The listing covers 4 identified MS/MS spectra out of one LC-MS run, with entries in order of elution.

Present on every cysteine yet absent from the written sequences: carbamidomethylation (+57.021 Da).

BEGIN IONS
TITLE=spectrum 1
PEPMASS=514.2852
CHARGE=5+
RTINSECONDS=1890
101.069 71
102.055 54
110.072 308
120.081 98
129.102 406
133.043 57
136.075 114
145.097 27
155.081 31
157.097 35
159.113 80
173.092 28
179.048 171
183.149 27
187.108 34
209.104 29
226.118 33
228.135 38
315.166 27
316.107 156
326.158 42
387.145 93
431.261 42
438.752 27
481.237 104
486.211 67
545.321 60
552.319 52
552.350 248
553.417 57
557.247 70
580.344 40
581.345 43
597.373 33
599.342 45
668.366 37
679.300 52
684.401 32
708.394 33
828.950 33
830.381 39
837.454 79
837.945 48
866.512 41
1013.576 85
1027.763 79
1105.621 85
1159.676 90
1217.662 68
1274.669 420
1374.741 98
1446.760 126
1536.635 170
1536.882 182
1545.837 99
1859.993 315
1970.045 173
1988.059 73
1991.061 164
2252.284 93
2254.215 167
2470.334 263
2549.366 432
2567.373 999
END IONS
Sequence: PSKGPLQSVQVFGRKKTATAVAHC - confident
Chemical formula: C112H187N35O32S
Precursor error: +3.7 ppm
Share of listed intensity explained: 51%
Cleavages seen: 13 of 23
Matched peaks:
| m/z | ion |
|---|---|
| 2567.373 | p |
| 1859.993 | y17 |
| 110.072 | immonium H |
| 2470.334 | y23 |
| 552.350 | a6 |
| 1970.045 | y18-18 |
| 179.048 | y1 |
| 316.107 | y2 |
| 1446.760 | y13 |
| 1545.837 | y14 |
| 120.081 | immonium F |
| 2252.284 | b22 |
| 387.145 | y3 |
| 837.454 | y15^2 |
| 1988.059 | y18 |
| 101.069 | immonium Q |
| 557.247 | y5 |
| 486.211 | y4 |
| 133.043 | immonium C(cam) |
| 552.319 | b11-18^2 |
| 580.344 | b6 |
| 830.381 | y8 |
| 157.097 | b3^2 |
| 315.166 | QSV internal |
| 438.752 | b9-18^2 |

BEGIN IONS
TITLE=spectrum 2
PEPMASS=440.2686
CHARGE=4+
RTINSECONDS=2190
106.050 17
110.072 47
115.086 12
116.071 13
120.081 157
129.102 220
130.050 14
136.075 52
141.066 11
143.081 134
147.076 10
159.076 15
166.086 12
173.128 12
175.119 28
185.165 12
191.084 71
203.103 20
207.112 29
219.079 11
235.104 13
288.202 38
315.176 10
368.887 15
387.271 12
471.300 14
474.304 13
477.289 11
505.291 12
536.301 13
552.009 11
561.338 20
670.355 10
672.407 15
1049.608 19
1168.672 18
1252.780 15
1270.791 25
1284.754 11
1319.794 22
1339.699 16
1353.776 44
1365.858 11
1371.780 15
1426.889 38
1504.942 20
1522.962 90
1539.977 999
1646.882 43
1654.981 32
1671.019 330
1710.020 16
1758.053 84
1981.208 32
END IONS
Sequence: SMLRLQKRLASSVLR - confident
Chemical formula: C75H140N26O20S
Precursor error: -0.3 ppm
Share of listed intensity explained: 63%
Cleavages seen: 9 of 14
Matched peaks:
| m/z | ion |
|---|---|
| 1539.977 | y13 |
| 1671.019 | y14 |
| 1522.962 | y13-17 |
| 1758.053 | p |
| 191.084 | a2 |
| 1353.776 | b12-18 |
| 288.202 | y2 |
| 1426.889 | y12 |
| 175.119 | y1 |
| 1270.791 | y11 |
| 561.338 | y5 |
| 1371.780 | b12 |
| 1252.780 | y11-18 |
| 159.076 | AS internal |
| 474.304 | y4 |
| 387.271 | y3 |
| 219.079 | b2 |
| 141.066 | AS-18 internal |
| 1284.754 | b11 |

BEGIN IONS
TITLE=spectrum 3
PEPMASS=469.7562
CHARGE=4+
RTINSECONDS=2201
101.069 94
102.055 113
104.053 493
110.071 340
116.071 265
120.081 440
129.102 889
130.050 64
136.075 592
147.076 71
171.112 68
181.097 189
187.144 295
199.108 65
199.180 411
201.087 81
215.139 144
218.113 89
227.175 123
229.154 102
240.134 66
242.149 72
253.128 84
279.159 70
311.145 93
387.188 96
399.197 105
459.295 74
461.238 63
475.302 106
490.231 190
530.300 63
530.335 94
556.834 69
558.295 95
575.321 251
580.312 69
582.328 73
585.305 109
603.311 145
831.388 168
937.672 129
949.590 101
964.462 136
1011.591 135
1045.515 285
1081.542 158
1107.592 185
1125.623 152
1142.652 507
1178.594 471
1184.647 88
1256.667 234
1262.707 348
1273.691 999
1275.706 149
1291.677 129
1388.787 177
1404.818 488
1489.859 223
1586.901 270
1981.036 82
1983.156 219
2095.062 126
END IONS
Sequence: MKETIMNQEKLAKLQA - probable
Chemical formula: C80H142N22O25S2
Precursor error: -0.1 ppm
Share of listed intensity explained: 31%
Cleavages seen: 7 of 15
Matched peaks:
| m/z | ion |
|---|---|
| 1273.691 | y11 |
| 1142.652 | y10 |
| 104.053 | immonium M |
| 575.321 | a5 |
| 1256.667 | y11-17 |
| 490.231 | b4 |
| 831.388 | b7-17 |
| 1125.623 | y10-17 |
| 603.311 | b5 |
| 1011.591 | y9-17 |
| 102.055 | immonium E |
| 585.305 | b5-18 |
| 530.335 | y5 |
| 101.069 | immonium Q |
| 218.113 | y2 |
| 201.087 | y2-17 |
| 459.295 | y4 |
| 582.328 | y15^3 |

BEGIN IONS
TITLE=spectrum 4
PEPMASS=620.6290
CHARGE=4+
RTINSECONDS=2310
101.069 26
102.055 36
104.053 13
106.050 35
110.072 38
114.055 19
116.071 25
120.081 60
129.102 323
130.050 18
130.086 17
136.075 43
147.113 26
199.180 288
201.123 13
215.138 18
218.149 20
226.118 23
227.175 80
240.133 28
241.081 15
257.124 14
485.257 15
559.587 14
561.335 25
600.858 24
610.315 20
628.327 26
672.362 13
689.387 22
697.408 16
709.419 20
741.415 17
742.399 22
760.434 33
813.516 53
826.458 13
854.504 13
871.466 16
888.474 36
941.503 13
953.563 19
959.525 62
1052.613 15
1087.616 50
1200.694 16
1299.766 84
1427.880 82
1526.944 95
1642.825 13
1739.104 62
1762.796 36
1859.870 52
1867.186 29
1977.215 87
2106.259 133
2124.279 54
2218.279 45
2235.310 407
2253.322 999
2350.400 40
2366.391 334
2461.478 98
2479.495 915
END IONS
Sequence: LIEEQKIVVKVLKAQAQSQKAK - confident
Chemical formula: C111H199N31O32
Precursor error: -1.1 ppm
Share of listed intensity explained: 85%
Cleavages seen: 19 of 21
Matched peaks:
| m/z | ion |
|---|---|
| 2253.322 | y20 |
| 2479.495 | p |
| 2235.310 | y20-18 |
| 2366.391 | y21 |
| 129.102 | y1-18 |
| 199.180 | a2 |
| 2106.259 | y19-18 |
| 1526.944 | y14 |
| 1977.215 | y18-18 |
| 1299.766 | y12 |
| 1427.880 | y13 |
| 227.175 | b2 |
| 959.525 | y9 |
| 1739.104 | y16 |
| 2124.279 | y19 |
| 813.516 | y15^2 |
| 1087.616 | y10 |
| 888.474 | y8 |
| 102.055 | immonium E |
| 760.434 | y7 |
| 1867.186 | y17 |
| 147.113 | y1 |
| 561.335 | y5 |
| 600.858 | y11^2 |
| 689.387 | y6 |
| 218.149 | y2 |
| 953.563 | b8 |
| 741.415 | b6 |
| 130.086 | y1-17 |
| 871.466 | y8-17 |
| 1200.694 | y11 |
| 485.257 | b4 |
| 941.503 | y9-18 |
| 672.362 | y6-17 |
| 854.504 | b7 |
| 201.123 | y2-17 |

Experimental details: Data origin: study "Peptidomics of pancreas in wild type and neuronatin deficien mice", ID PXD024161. Taxonomy: Mus musculus. Conditions of this sample: material: pancreas; extract: peptides, guanidine HCl extraction and solid phase extraction, reduced and alkylated. Sample preparation did not include digestion with a protease. The instrument used was Q Exactive.